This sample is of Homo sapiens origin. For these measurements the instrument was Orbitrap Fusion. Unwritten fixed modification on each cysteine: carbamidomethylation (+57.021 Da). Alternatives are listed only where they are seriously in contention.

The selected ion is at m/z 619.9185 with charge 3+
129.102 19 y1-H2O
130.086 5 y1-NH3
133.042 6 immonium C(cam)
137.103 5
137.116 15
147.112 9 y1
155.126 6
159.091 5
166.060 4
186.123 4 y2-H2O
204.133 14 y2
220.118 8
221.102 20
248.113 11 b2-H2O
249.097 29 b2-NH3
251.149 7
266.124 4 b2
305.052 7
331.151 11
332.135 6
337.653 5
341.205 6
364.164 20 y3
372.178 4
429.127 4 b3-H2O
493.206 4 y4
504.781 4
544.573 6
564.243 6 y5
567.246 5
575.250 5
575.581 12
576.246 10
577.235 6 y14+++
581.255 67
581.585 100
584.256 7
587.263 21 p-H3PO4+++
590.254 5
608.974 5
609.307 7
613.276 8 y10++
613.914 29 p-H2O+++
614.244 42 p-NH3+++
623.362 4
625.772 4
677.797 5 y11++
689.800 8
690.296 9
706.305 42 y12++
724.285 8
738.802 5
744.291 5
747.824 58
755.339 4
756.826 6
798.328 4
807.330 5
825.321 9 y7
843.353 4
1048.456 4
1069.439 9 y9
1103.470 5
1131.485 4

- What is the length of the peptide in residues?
  15 residues in total.

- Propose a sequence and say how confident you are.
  {"QHT[+79.9663]GERPFTCAECGK": 0.99}